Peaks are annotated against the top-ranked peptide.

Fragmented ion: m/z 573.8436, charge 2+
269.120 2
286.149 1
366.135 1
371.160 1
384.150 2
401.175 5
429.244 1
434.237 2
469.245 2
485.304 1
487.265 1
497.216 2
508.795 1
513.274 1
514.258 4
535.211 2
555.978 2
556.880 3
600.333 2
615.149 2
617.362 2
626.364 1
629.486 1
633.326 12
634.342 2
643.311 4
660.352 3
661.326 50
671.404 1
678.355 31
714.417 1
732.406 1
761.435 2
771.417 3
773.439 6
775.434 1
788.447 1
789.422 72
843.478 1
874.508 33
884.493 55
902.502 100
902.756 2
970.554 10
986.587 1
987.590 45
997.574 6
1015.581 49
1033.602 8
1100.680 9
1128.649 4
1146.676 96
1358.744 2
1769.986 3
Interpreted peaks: [(269.120, "b2-NH3"), (286.149, "b2"), (384.150, "b3-NH3"), (401.175, "b3"), (514.258, "b4"), (633.326, "a5"), (643.311, "b5-H2O"), (661.326, "b5"), (761.435, "a6"), (789.422, "b6"), (874.508, "a7"), (884.493, "b7-H2O"), (902.502, "b7"), (987.590, "a8"), (997.574, "b8-H2O"), (1015.581, "b8"), (1146.676, "p")]
Peptide candidates:
#1 ERDLFKLIL | very strong
Calculated monoisotopic mass: 1145.6808 Da | Cleavages seen: 7 of 8 | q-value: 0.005 | Taxon: Homo sapiens | Measured neutral mass: 1145.673 Da | Residues the ladder does not order: E1-R2

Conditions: Sample species: Homo sapiens. Experimental condition: material: pleural effusion cells; clinical group: epithelioid malignant pleural mesothelioma; extract: HLA class I peptides (W6/32 immunoprecipitation). No enzymatic digestion preceded the measurement of these peptides. The data come from Bruker Daltonics timsTOF series.